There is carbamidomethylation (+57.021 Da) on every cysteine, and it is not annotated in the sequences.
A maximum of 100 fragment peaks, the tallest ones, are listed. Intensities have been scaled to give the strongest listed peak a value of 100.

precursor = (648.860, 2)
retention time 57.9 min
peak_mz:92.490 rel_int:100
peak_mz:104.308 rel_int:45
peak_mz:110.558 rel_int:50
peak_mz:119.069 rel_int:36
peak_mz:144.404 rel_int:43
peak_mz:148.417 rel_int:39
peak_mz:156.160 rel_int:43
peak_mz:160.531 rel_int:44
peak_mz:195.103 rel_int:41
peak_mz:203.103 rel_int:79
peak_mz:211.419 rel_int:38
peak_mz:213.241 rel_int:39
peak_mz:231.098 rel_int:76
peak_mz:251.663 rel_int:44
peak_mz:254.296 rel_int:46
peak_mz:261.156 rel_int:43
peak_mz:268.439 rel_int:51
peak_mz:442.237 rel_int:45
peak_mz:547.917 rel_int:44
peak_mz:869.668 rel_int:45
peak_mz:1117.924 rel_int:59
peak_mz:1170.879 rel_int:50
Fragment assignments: y2 +NK = 261.156 | b2 +TE = 231.098 | a2 = 203.103
Best candidate: TETELLHIVNK (about even)
Neutral mass: 1295.705 Da

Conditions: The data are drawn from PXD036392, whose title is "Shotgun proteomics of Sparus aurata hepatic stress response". The sample originates from Sparus aurata. Digestion: trypsin. Data were collected on Q Exactive.